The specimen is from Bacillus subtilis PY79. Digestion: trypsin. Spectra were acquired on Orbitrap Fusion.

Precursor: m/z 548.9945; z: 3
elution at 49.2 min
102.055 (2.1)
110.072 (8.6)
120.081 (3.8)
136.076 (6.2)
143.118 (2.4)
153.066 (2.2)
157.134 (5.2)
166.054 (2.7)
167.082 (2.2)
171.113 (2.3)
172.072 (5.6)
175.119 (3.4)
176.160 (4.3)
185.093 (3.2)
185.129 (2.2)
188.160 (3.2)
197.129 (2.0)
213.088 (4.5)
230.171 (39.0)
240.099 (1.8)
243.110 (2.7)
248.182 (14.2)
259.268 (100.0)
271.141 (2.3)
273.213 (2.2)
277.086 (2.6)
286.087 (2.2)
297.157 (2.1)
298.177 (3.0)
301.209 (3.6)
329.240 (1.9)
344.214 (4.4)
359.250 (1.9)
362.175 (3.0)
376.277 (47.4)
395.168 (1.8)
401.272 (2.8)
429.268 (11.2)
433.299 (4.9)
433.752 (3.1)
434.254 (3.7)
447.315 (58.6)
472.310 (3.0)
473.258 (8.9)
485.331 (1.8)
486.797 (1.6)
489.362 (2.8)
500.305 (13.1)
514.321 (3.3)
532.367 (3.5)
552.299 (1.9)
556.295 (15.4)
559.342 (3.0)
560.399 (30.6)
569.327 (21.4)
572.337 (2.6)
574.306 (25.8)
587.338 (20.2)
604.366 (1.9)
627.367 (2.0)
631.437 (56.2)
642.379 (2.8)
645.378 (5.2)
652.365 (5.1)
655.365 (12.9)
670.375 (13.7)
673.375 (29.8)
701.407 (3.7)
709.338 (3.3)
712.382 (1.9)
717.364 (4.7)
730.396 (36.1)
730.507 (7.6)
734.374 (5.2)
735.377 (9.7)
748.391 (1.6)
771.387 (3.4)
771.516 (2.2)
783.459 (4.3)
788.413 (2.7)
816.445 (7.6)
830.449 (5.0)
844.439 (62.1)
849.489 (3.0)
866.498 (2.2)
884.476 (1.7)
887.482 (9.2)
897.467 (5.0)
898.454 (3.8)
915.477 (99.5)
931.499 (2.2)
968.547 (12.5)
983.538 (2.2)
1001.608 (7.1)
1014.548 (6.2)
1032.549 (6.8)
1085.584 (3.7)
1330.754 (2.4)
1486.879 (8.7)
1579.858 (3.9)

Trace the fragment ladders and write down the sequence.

Converting the precursor at m/z 548.9945 (3+) to neutral mass gives 1643.962 Da.

y series | from C-terminus | start H2O + H+ (19.018):
y1 376.277: +357.259 = K(+229.16)
y2 447.315: +71.038 = A
y3 560.399: +113.084 = L/I
y4 631.437: +71.038 = A
y5 730.507: +99.070 = V
Last y -> MH+ (whole peptide): 914.46 = a gap, not read here

With a proton (1.007) as the starting point, the b ladder from the N-terminus reads:
b1 344.214: +343.207 = N with the terminal +229.16
b2 473.258: +129.044 = E
b3 574.306: +101.048 = T
b4 673.375: +99.069 = V
b5 730.396: +57.021 = G
b6 844.439: +114.043 = N
b7 915.477: +71.038 = A
b8 1014.548: +99.071 = V
b9 1085.584: +71.036 = A
From the last b ion up to MH+ less water: 541.37 = a gap, not read here

Peptide: [+229.1629]-NETVGNAVALAK[+229.1629] | calculated mass: 1643.961 Da. The mass differences alone cannot distinguish L from I.

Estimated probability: 99%
Peak identities: immonium E 102.055, int. AV-CO 143.118, int. AL-CO 157.134, int. AV 171.113, int. GN 172.072, int. AL 185.129, tag ion 230.171, int. GNA 243.110, int. VGN 271.141, b1 344.214, y1-NH3 359.250, y1 376.277, y6(2+) 401.272, y2 447.315, b2 473.258, b3-H2O 556.295, y3 560.399, b3 574.306, y4 631.437, y11-H2O(2+) 642.379, a4 645.378, b4-H2O 655.365, b4 673.375, b5-H2O 712.382, b5 730.396, y5 730.507, a6 816.445, b6 844.439, a7 887.482, b7-H2O 897.467, b7-NH3 898.454, b7 915.477, b8 1014.548, b9 1085.584